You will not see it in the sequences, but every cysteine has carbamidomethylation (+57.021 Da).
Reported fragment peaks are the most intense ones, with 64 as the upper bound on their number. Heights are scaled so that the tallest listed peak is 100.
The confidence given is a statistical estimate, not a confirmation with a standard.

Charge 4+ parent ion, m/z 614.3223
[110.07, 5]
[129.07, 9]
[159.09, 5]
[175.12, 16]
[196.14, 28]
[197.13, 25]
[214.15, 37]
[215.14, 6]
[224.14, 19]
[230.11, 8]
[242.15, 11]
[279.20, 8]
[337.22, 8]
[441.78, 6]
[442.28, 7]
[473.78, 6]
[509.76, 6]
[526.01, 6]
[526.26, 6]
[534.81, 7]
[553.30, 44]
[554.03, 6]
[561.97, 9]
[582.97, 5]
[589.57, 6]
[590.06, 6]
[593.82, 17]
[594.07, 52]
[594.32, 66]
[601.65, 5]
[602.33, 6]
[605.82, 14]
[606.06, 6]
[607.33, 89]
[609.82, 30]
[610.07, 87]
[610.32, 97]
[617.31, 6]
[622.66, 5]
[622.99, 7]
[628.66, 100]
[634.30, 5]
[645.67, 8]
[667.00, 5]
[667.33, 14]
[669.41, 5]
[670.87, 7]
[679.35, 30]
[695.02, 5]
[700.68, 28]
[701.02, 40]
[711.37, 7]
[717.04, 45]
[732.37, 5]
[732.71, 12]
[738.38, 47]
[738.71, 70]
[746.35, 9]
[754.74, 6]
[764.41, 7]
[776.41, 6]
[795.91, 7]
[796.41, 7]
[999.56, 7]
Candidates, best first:
* QIITDHRWSNAGELM(+15.99)ELIRR [0.99]
Formula: C105H172N34O32S; Backbone bonds with an ion: 10 of 19; Protein: Translation initiation factor eIF2B subunit beta (EIF2B2, P49770); Position in protein: 44-63; Taxon: Homo sapiens; Neutral mass: 2453.260 Da
Fragment ions:
m/z 628.66: y15+++
m/z 610.32: p-NH3++++ 13C
m/z 610.07: p-NH3++++
m/z 738.71: y18+++ 13C
m/z 738.38: y18+++
m/z 553.30: b5-H2O
m/z 701.02: y17+++ 13C
m/z 214.15: a2
m/z 609.82: p-H2O++++
m/z 700.68: y17+++
m/z 197.13: int. IT-H2O
m/z 224.14: b2-H2O
m/z 175.12: y1
m/z 242.15: b2
m/z 129.07: int. AG
m/z 746.35: b13-NH3++
m/z 337.22: b3-H2O
m/z 279.20: y4++
m/z 796.41: y13++ 13C
m/z 795.91: y13++
m/z 442.28: y7-CH4SO++ 13C
m/z 473.78: y7++
m/z 554.03: y18++++
m/z 441.78: y7-CH4SO++
m/z 617.31: b10-H2O++
m/z 602.33: y10++
m/z 215.14: int. IT
m/z 669.41: y5-NH3
m/z 582.97: y14+++
m/z 159.09: imm W
m/z 110.07: imm H
m/z 667.00: y16+++

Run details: Derived from Homo sapiens. Proteolysis: trypsin. Fragmentation | HCD.